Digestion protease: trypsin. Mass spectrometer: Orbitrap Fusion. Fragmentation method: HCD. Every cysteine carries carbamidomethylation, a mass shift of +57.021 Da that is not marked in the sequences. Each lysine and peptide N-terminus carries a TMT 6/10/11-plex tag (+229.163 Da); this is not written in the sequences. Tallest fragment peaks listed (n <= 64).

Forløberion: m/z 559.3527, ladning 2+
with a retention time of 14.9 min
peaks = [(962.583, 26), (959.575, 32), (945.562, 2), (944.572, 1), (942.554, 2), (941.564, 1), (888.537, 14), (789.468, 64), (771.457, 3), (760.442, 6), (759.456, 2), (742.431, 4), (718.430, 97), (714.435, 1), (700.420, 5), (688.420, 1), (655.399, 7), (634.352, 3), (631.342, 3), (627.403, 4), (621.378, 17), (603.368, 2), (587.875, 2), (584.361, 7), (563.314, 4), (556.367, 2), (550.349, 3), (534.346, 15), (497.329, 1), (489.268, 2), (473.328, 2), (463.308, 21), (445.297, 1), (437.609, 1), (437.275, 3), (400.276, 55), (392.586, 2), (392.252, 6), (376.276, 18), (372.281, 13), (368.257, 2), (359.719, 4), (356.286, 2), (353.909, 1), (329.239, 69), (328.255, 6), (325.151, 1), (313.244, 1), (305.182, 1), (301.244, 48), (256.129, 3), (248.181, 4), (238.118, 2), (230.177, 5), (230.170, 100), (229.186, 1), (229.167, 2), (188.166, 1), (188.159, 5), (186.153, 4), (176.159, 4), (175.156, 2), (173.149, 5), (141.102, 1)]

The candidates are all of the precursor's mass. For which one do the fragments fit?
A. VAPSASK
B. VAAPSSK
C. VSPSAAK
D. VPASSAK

Answer: A
How many b and y ions match? 13 for A, 10 for B, 4 for C and 8 for D.

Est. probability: 0.99
Fragment assignments: 376.276 y1, 463.308 y2, 534.346 y3, 621.378 y4, 718.430 y5, 359.719 y5²⁺, 789.468 y6, 329.239 b1, 400.276 b2, 497.329 b3, 584.361 b4, 655.399 b5, 742.431 b6, 445.297 y2-H2O, 603.368 y4-H2O, 700.420 y5-H2O, 771.457 y6-H2O, 301.244 a1, 372.281 a2, 556.367 a4, 627.403 a5, 714.435 a6, 550.349 precursor-H2O²⁺, 238.118 internal APS-H2O, 256.129 internal APS, 230.170 whole tag